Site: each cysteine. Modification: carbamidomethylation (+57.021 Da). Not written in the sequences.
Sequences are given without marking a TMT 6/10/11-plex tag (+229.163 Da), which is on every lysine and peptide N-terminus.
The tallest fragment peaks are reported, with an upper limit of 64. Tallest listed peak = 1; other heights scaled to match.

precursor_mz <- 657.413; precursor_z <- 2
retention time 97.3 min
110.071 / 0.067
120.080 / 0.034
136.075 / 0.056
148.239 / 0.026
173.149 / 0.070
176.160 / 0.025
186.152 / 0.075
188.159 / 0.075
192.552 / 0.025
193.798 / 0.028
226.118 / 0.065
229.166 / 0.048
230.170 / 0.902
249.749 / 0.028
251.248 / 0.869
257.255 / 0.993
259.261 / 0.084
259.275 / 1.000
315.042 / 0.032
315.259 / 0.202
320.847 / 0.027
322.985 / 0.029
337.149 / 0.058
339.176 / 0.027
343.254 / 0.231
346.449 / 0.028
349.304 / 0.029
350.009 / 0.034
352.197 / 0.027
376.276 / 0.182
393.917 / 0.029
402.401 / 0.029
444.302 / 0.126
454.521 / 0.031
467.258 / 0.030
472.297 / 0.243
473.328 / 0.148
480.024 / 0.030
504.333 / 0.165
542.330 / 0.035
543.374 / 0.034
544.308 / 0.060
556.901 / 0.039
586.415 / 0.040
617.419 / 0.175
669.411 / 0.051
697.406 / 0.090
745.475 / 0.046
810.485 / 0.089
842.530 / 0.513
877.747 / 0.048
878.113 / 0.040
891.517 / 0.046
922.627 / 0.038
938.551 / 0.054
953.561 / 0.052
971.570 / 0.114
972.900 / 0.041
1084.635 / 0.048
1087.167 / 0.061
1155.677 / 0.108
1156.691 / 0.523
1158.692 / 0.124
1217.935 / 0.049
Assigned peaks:
ion	m/z
y1	376.276
y2	504.333
y3	617.419
y4	745.475
y5	842.530
y6	971.570
b1	343.254
b2	472.297
b4	697.406
b5	810.485
b6	938.551
y6-H2O	953.561
a1	315.259
a2	444.302
a4	669.411
int PQLQ	467.258
whole tag	230.170
Peptide call: IEPQLQK (0.99)
Theoretical neutral mass: 1312.8120 Da
Share of listed intensity explained: 37%
Cleavages seen: 6 of 6
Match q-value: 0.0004
Protein match: Methionine--tRNA ligase, cytoplasmic (MGAL_10B092259B, A0A8B6CXN7)
Residues: 130-136
Neutral mass: 1312.811 Da

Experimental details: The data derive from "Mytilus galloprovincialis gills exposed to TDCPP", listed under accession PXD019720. Sampled organism(s): Mytilus galloprovincialis. Enzymatic digestion was performed using trypsin. Instrument | LTQ Orbitrap Elite.